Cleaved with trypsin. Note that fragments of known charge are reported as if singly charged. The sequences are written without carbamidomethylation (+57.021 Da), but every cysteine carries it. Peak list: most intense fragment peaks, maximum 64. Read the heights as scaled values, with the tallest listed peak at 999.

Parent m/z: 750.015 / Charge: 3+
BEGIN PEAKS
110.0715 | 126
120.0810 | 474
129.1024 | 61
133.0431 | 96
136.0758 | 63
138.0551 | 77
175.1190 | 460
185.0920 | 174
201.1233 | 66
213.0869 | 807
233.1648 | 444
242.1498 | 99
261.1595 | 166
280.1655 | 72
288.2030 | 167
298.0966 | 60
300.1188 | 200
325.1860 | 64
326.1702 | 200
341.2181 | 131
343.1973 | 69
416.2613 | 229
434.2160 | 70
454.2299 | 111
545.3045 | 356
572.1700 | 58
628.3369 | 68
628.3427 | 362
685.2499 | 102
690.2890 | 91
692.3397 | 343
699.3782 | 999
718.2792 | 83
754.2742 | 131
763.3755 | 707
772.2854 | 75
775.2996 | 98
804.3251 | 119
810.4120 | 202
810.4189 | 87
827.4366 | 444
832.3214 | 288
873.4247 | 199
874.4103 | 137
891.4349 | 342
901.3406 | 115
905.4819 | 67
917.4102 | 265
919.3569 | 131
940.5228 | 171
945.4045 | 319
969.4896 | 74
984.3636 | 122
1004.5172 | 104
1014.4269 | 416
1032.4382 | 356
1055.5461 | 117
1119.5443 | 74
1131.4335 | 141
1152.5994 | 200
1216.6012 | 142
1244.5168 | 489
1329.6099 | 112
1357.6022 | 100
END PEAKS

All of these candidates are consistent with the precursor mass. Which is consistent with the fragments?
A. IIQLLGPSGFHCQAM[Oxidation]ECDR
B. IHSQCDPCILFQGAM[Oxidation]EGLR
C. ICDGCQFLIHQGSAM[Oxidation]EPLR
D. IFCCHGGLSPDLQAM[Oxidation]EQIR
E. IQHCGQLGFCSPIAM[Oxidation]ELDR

Option D, IFCCHGGLSPDLQAM[Oxidation]EQIR. Matched b and y ions stand at 2 for A, 3 for B, 2 for C, 18 for D and 2 for E.

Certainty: 99%
Marked peaks: 699.38 = y6-64, 213.09 = int. PD, 763.38 = y6, 1244.52 = b11, 120.08 = immonium F, 175.12 = y1, 233.16 = a2, 827.44 = y7-64, 1014.43 = b9-18, 628.34 = y5-64, 545.30 = y4, 1032.44 = b9, 692.34 = y5, 891.43 = y7, 945.40 = b8, 832.32 = b7, 917.41 = a8, 416.26 = y3, 300.12 = int. SPD, 326.17 = int. PDL, 1152.60 = y10-64, 873.42 = y7-18, 185.09 = int. SP, 940.52 = y8-64, 288.20 = y2, 261.16 = b2, 1216.60 = y10, 874.41 = y7-17, 110.07 = immonium H, 804.33 = a7, 1055.55 = y9-64, 1329.61 = a12, 454.23 = int. PDLQ, 1004.52 = y8, 1357.60 = b12, 242.15 = int. LQ, 775.30 = b6, 133.04 = immonium C(cam), 690.29 = a5, 718.28 = b5, 1119.54 = y9, 201.12 = int. LS, 298.10 = int. CH